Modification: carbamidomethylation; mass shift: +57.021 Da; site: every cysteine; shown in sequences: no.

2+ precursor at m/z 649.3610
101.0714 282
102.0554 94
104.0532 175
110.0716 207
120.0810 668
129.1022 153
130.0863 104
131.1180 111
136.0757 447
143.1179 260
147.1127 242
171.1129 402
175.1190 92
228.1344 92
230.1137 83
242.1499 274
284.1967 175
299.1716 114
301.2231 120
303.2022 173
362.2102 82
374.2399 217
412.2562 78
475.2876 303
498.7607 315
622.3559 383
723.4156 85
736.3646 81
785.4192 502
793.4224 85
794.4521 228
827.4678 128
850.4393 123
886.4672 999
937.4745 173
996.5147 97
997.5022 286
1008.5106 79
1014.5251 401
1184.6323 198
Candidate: LGLQTYFTAGVK
Confidence in the match: 0.99
Formula: C61H96N14O17
Theoretical neutral mass: 1296.7078 Da
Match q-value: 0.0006
Source protein: Ribosome-binding ATPase YchF (ychF, Q0K6G9)
Position in protein: 277-288
Species: Cupriavidus necator
Peak identities: y8 (886.4672) | imm. F (120.0810) | y7 (785.4192) | imm. Y (136.0757) | b2 (171.1129) | y9 (1014.5251) | y6 (622.3559) | y9-H2O^2 (498.7607) | y5 (475.2876) | y9-NH3 (997.5022) | imm. Q (101.0714) | int. LQ (242.1499) | a2 (143.1179) | y1 (147.1127) | y4 (374.2399) | y11 (1184.6323) | b3 (284.1967) | y3 (303.2022) | y1-H2O (129.1022) | int. GLQ (299.1716) | y1-NH3 (130.0863) | y9-H2O (996.5147) | int. AGV (228.1344) | int. QT (230.1137) | b4 (412.2562)

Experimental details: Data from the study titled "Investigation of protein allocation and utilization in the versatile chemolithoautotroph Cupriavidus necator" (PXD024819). Origin (species): Cupriavidus necator H16. Recorded for this sample: strain: H16 (DSM 428); genome: GCA_000009285.2; material: whole cells; setting: chemostat steady state; medium: minimal medium, ammonium limitation (fructose carbon source); dilution rate: 0.20 per hour. Proteolysis: trypsin. Mass spectrometer Q Exactive HF, fragmentation HCD.